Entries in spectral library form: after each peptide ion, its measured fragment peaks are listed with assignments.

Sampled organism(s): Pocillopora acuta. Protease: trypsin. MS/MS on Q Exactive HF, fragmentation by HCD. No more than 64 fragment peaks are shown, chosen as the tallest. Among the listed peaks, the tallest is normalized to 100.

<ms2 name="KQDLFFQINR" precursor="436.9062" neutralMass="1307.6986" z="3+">
<masses>101.071 102.055 110.072 120.081 129.102 130.087 136.076 143.118 147.113 157.134 158.093 166.061 173.129 175.119 185.128 185.165 187.108 187.144 197.129 199.181 201.123 215.138 227.175 229.118 251.150 272.135 285.133 289.162 312.178 323.189 342.198 366.178 387.204 402.246 411.246 455.782 465.247 484.258 485.270 489.784 490.289 506.307 513.281 524.334 530.305 534.304 562.849 584.321 595.368 603.842 604.344 612.315 614.327 632.340 644.374 645.372 646.338 677.373 683.354 694.437 711.382 782.420 841.504 870.456</masses>
<heights>6 3 26 100 19 4 15 3 8 11 3 3 4 29 5 5 3 3 4 13 7 3 4 4 7 4 5 8 13 4 4 9 5 17 20 10 4 6 8 5 7 5 10 8 17 3 9 3 13 3 5 7 4 11 4 5 3 7 4 10 4 5 12 4</heights>
<annotation>"Q immonium" "" "" "b2-H2O(2+)" "" "" "" "" "" "" "y1-NH3" "" "" "y1" "" "" "" "" "" "" "" "" "" "" "" "y2-NH3" "" "y2" "" "" "" "" "" "y3" "" "" "" "" "b4" "" "" "" "y4-NH3" "" "y4" "" "" "" "" "" "a5" "" "b5-H2O" "b5" "" "" "" "y5" "" "" "" "" "" ""</annotation>
</ms2>
ID confidence: 0.99

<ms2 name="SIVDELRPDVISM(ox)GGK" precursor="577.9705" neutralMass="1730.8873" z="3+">
<masses>120.081 129.102 130.087 136.076 143.118 147.113 157.133 171.113 173.128 175.119 185.165 187.144 191.119 199.181 200.139 201.123 204.135 215.139 228.134 233.165 240.134 243.133 261.157 304.115 431.226 495.220 560.781 562.824 565.312 582.307 594.825 598.361 613.336 616.297 618.359 625.304 627.347 641.299 654.434 659.348 680.380 681.846 684.861 716.858 722.332 723.332 728.375 733.386 734.393 740.374 761.419 765.408 766.393 815.403 825.408 832.457 855.456 893.440 919.453 924.483 935.475 952.524 985.510 1037.564</masses>
<heights>37 43 9 39 16 12 5 7 100 14 5 5 4 6 4 33 5 8 10 8 4 6 10 6 5 6 9 6 8 4 8 7 5 7 5 10 8 4 10 12 4 13 19 24 4 5 9 6 46 5 6 4 49 25 7 9 4 10 5 5 5 4 12 6</heights>
<annotation>"" "y1-H2O" "y1-NH3" "" "" "y1" "" "" "a2" "" "" "" "" "" "" "b2" "y2" "" "" "" "" "" "y3" "" "y5-CH4SO" "y5" "" "y11-CH4SO(2+)" "" "" "y11(2+)" "" "" "" "" "" "y12-CH4SO(2+)" "" "" "y12(2+)" "" "" "y13-CH4SO(2+)" "y13(2+)" "" "" "" "" "y14-CH4SO(2+)" "" "" "" "y14(2+)" "" "" "" "y9-CH4SO" "" "y9" "" "" "" "" ""</annotation>
</ms2>
ID confidence: 0.98

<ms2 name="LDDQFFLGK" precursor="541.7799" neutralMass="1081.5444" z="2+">
<masses>84.045 84.081 86.097 88.040 101.071 102.055 110.072 120.081 129.102 130.087 133.061 136.076 147.113 157.133 173.128 175.119 183.113 183.149 186.123 187.108 187.144 199.181 201.123 204.134 215.139 229.118 233.165 244.093 251.151 267.150 288.203 295.144 304.119 317.218 344.147 359.119 361.173 385.255 391.160 464.286 504.276 506.188 525.245 538.226 600.348 611.356 617.363 618.364 638.330 653.252 710.328 722.388 732.393 733.388 739.413 792.404 793.411 811.408 854.439 866.422 867.421 879.453 880.460 969.469</masses>
<heights>4 8 100 3 7 3 7 17 14 4 2 9 6 4 25 9 9 3 3 4 14 2 23 17 4 13 2 6 2 2 6 3 3 12 2 5 2 3 6 10 3 5 2 3 6 8 3 5 2 3 2 5 2 4 3 2 3 3 13 5 5 4 13 14</heights>
<annotation>"Q-NH3 immonium" "K-NH3 immonium" "L/I immonium" "D immonium" "Q immonium" "" "" "F immonium" "y1-H2O" "y1-NH3" "" "" "y1" "" "" "" "" "" "y2-H2O" "y2-NH3" "" "" "a2" "y2" "" "b2" "" "DQ internal" "" "FF-CO internal" "" "FF internal" "" "y3" "b3" "DDQ internal" "" "" "DQF internal" "y4" "" "DDQF internal" "" "DQFF internal" "" "y5" "" "" "" "" "" "y6-NH3" "" "" "y6" "" "" "" "y7" "" "" "" "" "y8"</annotation>
</ms2>
ID confidence: 0.99

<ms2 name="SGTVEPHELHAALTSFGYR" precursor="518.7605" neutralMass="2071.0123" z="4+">
<masses>145.061 147.113 173.128 175.119 183.113 185.165 187.108 201.123 207.113 215.139 229.118 233.128 235.118 240.134 255.144 261.123 272.172 299.061 310.177 328.188 385.256 395.203 397.217 407.229 453.759 498.340 524.280 535.273 542.272 544.267 565.801 570.773 574.808 590.807 599.326 606.294 614.323 615.300 621.361 629.303 637.327 642.332 646.326 647.329 654.832 656.339 661.405 663.843 671.356 685.341 708.393 713.364 722.390 730.352 751.383 756.375 758.462 786.413 799.904 807.462 822.422 843.434 914.471 985.505</masses>
<heights>5 8 12 12 11 6 4 100 3 4 54 9 3 4 4 7 8 10 5 7 7 19 8 65 5 19 4 9 12 4 6 4 10 4 6 6 4 4 9 17 7 5 5 5 3 14 10 11 8 3 56 4 6 17 5 4 7 4 8 44 4 9 7 5</heights>
<annotation>"b2" "" "" "y1" "" "" "" "" "" "" "" "" "" "" "" "" "" "" "" "" "" "y3" "" "" "" "" "" "" "y4" "b10(2+)" "" "b11-H2O(2+)" "" "" "" "b12-H2O(2+)" "" "b12(2+)" "" "y5" "" "" "" "" "" "" "" "" "" "" "" "b14-H2O(2+)" "" "y6" "y13(2+)" "" "" "" "y14(2+)" "" "" "y7" "y8" "y9"</annotation>
</ms2>
ID confidence: 0.99